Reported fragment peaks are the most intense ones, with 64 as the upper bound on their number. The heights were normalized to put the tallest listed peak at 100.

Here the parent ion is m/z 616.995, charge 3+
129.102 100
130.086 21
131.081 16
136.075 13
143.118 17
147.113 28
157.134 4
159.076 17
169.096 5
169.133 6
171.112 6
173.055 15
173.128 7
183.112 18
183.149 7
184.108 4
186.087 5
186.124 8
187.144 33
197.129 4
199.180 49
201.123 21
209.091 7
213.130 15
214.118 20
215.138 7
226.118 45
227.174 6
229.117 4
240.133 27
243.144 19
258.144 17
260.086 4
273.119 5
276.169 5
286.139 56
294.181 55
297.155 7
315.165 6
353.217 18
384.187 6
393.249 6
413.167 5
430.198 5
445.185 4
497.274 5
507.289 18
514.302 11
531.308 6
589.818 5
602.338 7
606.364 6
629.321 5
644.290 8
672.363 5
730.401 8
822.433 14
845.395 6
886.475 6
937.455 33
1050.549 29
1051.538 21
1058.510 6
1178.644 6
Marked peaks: y1 +K (147.113), y2 +F (294.181), y3 +V (393.249), y3 2+ (197.129), y4 +N (507.289), y5 +V (606.364), y7 +DT (822.433), y8 +D (937.455), y9 +L (1050.549), y10 +K (1178.644), y10 2+ (589.818), b2 +GD (173.055), b3 +L (286.139), y1-H2O (129.102), y1-NH3 (130.086), y2-H2O (276.169), a3 (258.144), internal SAN (273.119), internal TVN-H2O (297.155), internal TVN (315.165)
Best match: GDLISANKLDDTVNVFK, 99%
Elemental formula: C81H133N21O28 | Calculated mass: 1847.9629 Da | Bonds covered: 11 of 16 | Measured neutral mass: 1847.963 Da | Specificity: one end was not made by the enzyme

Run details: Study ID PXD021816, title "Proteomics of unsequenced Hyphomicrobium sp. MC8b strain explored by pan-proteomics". The analysed material came from Hyphomicrobium sp. MC8b. Sample conditions: strain: MC8b; material: cells; medium: mineral minimal medium; time: exponential phase; genome: PRJEB40967. The digest was prepared with trypsin. Data were collected on Q Exactive HF.